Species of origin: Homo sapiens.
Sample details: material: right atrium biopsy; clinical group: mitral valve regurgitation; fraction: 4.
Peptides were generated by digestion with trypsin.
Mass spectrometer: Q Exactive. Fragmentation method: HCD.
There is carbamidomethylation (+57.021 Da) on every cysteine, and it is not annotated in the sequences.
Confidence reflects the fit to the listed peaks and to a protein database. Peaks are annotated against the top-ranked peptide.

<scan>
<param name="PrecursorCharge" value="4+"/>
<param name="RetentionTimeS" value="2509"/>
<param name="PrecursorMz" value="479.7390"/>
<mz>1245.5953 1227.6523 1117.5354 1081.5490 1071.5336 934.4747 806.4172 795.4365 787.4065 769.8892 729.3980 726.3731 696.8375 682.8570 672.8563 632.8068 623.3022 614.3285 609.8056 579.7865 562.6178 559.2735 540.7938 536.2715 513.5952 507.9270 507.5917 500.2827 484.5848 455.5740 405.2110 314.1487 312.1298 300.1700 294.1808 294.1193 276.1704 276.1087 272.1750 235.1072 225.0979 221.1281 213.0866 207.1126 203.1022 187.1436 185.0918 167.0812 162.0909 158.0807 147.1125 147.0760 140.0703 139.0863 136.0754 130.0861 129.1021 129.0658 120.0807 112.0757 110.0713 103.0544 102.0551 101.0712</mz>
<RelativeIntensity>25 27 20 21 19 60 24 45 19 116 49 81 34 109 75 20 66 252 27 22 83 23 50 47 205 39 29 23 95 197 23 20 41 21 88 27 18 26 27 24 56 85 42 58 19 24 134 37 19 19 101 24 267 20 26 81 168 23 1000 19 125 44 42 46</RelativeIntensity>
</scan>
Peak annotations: 147.1125 y1 +K | 294.1808 y2 +F | 795.4365 y6 | 540.7938 y8^2+ +ER | 1227.6523 y9 +F | 614.3285 y9^2+ | 682.8570 y10^2+ +H | 455.5740 y10^3+ | 726.3731 y11^2+ +S | 484.5848 y11^3+ | 769.8892 y12^2+ +S | 513.5952 y12^3+ | 562.6178 y13^3+ +F | 129.1021 y1-H2O | 130.0861 y1-NH3 | 276.1704 y2-H2O | 405.2110 y3-NH3 | 213.0866 b2-H2O | 102.0551 a1 | 203.1022 a2 | 207.1126 internal FS-CO | 225.0979 internal SH | 235.1072 internal FS | 294.1193 internal SSH-H2O | 312.1298 internal SSH | 101.0712 immonium Q | 110.0713 immonium H | 120.0807 immonium F | 136.0754 immonium Y
Top candidate: ETFSSHFERPYLQFK
Match confidence: 99%
Mods: none
Formula: C90H126N22O25
Calculated mass: 1914.9264 Da
Precursor mass error: +0.2 ppm
Intensity explained: 69%
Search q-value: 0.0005
Residues whose order the peaks leave open: E1-T2, E8-R9, P10-Q13